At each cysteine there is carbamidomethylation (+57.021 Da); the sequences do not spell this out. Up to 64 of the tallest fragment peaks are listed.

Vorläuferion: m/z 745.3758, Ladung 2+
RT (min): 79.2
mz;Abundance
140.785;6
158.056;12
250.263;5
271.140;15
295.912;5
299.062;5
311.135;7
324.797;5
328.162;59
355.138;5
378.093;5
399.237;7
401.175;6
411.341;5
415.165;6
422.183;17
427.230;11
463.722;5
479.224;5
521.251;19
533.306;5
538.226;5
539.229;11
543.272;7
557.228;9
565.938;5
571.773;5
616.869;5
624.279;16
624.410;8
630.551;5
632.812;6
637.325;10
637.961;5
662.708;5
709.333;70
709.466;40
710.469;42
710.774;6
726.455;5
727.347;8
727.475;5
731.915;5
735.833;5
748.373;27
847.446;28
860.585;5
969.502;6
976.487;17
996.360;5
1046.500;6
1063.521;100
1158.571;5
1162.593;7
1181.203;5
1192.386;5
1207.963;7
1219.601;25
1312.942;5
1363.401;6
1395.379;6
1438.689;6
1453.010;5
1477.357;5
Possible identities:
1) [+43.0058]-NLGVSEVNLVCSR, probability 85%
2) something unlisted, probability 15%
Mods: carbamylation on the N-terminus
Molecular formula: C60H104N20O22S
Mass error: +1.1 ppm
Bonds covered: 9 of 12
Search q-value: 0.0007
From protein: Pyridine nucleotide-disulphide oxidoreductase family protein (cbdbA143, A0A916KLI9)
Explained peaks: y3 (422.183), y4 (521.251), y6 (748.373), y7 (847.446), y8 (976.487), y9 (1063.521), y10 (1162.593), y11 (1219.601), b1 (158.056), b2 (271.140), b3 (328.162), b4 (427.230), b9 (969.502), y9-NH3 (1046.500), b3-NH3 (311.135), a4 (399.237)

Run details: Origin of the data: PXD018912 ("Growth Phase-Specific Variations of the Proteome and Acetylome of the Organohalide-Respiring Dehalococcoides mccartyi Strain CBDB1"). The sample derives from Dehalococcoides mccartyi CBDB1. Experimental condition: strain: CBDB1; material: cells; medium: carbonate-buffered synthetic medium with acetate, hydrogen and 1,2,3-trichlorobenzene. Proteolysis: trypsin.